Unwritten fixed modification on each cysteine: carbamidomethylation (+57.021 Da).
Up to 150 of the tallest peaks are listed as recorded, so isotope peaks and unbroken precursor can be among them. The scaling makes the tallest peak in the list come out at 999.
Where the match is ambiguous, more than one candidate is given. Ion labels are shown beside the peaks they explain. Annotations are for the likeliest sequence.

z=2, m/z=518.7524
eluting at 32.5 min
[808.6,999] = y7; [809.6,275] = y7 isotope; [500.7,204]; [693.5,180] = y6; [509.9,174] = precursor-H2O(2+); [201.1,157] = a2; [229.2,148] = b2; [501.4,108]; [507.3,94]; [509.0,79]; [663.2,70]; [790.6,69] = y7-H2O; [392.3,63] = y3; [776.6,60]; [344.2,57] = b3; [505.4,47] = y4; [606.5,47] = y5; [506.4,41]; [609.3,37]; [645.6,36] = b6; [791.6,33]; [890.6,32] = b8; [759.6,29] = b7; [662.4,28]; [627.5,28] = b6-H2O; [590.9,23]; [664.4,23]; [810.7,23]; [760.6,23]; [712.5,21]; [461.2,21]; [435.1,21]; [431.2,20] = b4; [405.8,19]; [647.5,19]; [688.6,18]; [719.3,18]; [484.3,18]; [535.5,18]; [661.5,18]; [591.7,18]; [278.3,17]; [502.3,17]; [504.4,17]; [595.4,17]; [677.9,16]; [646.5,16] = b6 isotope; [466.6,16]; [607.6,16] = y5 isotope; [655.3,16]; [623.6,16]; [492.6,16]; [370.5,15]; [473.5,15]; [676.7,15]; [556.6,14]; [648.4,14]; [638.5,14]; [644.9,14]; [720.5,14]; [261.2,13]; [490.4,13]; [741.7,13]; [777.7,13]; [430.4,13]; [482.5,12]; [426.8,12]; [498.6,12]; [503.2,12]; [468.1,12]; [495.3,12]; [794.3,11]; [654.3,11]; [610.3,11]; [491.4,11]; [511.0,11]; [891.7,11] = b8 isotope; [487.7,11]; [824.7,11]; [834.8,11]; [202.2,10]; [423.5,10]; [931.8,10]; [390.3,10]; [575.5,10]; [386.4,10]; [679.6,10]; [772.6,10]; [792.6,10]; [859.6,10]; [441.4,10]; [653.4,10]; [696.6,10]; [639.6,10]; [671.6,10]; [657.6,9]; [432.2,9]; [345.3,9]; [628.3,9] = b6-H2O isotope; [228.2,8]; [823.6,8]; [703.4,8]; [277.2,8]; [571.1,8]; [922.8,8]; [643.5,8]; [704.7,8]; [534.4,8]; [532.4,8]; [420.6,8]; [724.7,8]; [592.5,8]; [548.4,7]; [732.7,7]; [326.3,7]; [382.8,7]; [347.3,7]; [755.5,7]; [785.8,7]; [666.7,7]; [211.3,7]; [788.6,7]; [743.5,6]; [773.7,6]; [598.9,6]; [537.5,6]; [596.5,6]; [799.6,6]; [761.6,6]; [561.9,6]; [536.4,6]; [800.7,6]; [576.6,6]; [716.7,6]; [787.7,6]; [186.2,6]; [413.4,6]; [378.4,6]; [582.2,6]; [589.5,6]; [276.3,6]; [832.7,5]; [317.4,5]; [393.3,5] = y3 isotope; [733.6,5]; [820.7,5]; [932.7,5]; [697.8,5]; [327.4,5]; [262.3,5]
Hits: {"DIDSTLNMK": "99%"}
Modifications: none
Chemical formula: C42H73N11O17S
Calculated monoisotopic mass: 1035.4907 Da
Precursor mass error: -0.4 ppm
Explained intensity: 54%
Cleavages seen: 7 of 8
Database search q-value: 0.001
Protein match: ATP-dependent 6-phosphofructokinase (pfkA, A0AAE2JTG6)
Stretches of unproven order: D1-I2

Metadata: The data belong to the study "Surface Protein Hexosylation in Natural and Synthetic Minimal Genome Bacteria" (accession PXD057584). Species listed for the study: Mycoplasmoides genitalium G37 and Mycoplasma mycoides subsp. capri str. GM12. Sample details: strain: JCVI-Syn3A; material: membrane-enriched cell fraction; genotype: synthetic minimal genome; medium: SP4 medium with 3 mg/mL maltose; time: stationary phase; extract: trypsin/Lys-C digest, C18 cleanup. Enzyme: trypsin. Spectra from LTQ Orbitrap Velos Pro. Expect fragment mass errors of up to 0.5 m/z.